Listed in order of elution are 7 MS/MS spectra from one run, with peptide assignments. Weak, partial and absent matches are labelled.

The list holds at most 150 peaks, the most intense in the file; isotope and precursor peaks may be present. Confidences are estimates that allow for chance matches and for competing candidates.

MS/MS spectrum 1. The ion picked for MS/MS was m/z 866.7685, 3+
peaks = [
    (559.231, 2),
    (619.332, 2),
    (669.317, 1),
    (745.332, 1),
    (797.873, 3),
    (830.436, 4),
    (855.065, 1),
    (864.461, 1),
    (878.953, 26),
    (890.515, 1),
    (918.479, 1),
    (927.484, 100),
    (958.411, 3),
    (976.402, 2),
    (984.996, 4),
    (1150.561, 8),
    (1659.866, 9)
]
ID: VSIGGESDPPPSSSGSGGDDKQIALLK
P(correct): 0.60
Measured neutral mass: 2597.284 Da
Peaks accounted for: y17 1659.866 | y17^2 830.436 | y18^2 878.953 | y19^2 927.484 | y20^2 984.996 | b8 745.332 | y19-18^2 918.479

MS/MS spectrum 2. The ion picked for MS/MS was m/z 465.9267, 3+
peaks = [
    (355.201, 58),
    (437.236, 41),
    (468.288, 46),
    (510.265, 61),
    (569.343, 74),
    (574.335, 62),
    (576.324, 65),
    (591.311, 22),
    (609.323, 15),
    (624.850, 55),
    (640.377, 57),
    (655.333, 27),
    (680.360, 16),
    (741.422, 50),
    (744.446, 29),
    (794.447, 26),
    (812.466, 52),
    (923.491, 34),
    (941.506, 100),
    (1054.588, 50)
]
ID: FPPLEATATLAHK
P(correct): 0.99
Formula: C65H102N16O18; Share of listed intensity explained: 74%; Measured neutral mass: 1394.758 Da
Peaks accounted for: y4 468.288 | y5 569.343 | y6 640.377 | y7 741.422 | y8 812.466 | y9 941.506 | y10 1054.588 | y11^2 576.324 | y12^2 624.850 | b6 655.333 | y8-18 794.447 | y9-18 923.491 | int PPLE 437.236 | int PPLEAT 609.323

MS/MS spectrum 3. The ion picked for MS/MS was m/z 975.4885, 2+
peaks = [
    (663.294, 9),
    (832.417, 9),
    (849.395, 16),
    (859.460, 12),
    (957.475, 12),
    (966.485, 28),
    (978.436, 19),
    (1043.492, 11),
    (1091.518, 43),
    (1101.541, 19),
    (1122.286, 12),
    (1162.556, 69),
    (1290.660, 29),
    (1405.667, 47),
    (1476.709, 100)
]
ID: STVSVADKAIESVEETER
P(correct): 0.90
Formula: C80H136N22O34; Share of listed intensity explained: 86%; Measured neutral mass: 1948.962 Da
Peaks accounted for: y5 663.294 | y7 849.395 | y8 978.436 | y9 1091.518 | y10 1162.556 | y11 1290.660 | y12 1405.667 | y13 1476.709 | b9 859.460 | precursor-18^2 966.485

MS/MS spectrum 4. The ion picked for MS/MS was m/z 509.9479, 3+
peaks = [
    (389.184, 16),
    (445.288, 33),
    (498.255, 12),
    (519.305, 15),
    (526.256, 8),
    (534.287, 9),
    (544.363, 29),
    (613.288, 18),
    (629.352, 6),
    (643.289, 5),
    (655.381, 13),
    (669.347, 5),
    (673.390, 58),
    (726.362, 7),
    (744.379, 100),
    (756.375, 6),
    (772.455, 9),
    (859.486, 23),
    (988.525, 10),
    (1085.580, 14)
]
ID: SIEIPESVEVLGQK
P(correct): 0.90
Formula: C67H114N16O24; Share of listed intensity explained: 37%; Measured neutral mass: 1526.822 Da
Peaks accounted for: y6 673.390 | y7 772.455 | y8 859.486 | y9 988.525 | y10 1085.580 | b6 669.347 | b7 756.375 | y6-18 655.381 | y10-18^2 534.287

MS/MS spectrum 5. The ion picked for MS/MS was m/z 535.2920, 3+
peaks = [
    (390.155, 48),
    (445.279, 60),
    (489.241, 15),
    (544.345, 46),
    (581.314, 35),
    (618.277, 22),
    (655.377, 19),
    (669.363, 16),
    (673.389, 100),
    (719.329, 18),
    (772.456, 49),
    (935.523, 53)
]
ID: SIEIPEYVEVLGQK
P(correct): 0.90
Formula: C73H118N16O24; Share of listed intensity explained: 80%; Measured neutral mass: 1602.854 Da
Peaks accounted for: y4 445.279 | y5 544.345 | y6 673.389 | y7 772.456 | y8 935.523 | y10^2 581.314 | y6-18 655.377 | int PEYVE 618.277

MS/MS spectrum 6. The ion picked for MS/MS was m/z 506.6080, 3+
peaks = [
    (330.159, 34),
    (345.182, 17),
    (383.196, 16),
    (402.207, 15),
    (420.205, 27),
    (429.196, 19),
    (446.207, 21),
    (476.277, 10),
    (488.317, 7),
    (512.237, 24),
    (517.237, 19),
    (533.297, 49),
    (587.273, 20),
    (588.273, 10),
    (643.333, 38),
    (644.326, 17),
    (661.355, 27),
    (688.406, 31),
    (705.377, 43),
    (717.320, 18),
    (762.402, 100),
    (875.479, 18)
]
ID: AEISELITQLE[Carbamidomethyl]SK
P(correct): 0.25
Other candidates: AEISELITQLESK[Carbamidomethyl] - 0.15
Measured neutral mass: 1516.802 Da
Peaks accounted for under the best match: y3 420.205 | y4 533.297 | y5 661.355 | y6 762.402 | y7 875.479 | b6 643.333 | y3-18 402.207 | y5-17 644.326 | b4-18 383.196 | b5-18 512.237

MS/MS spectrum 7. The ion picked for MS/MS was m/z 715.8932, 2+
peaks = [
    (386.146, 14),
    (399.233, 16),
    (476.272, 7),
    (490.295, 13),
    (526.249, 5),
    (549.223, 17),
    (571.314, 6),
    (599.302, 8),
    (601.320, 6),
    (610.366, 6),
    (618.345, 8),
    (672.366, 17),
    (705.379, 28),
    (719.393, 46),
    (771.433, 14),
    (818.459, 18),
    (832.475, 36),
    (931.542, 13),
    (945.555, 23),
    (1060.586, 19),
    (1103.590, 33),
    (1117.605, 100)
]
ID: AEIGDLITQLE[Methyl]SK
P(correct): 0.75
Measured neutral mass: 1429.772 Da
Peaks accounted for: y5 618.345 | y6 719.393 | y7 832.475 | y8 945.555 | y9 1060.586 | y10 1117.605 | b6 599.302 | y5-17 601.320

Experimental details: Sample: Arabidopsis thaliana. Sample conditions: strain: Col-0; time: 2.5 weeks growth; medium: soil, 16 hour photoperiod. Enzyme used for proteolysis: trypsin. The measurements were made on Q Exactive.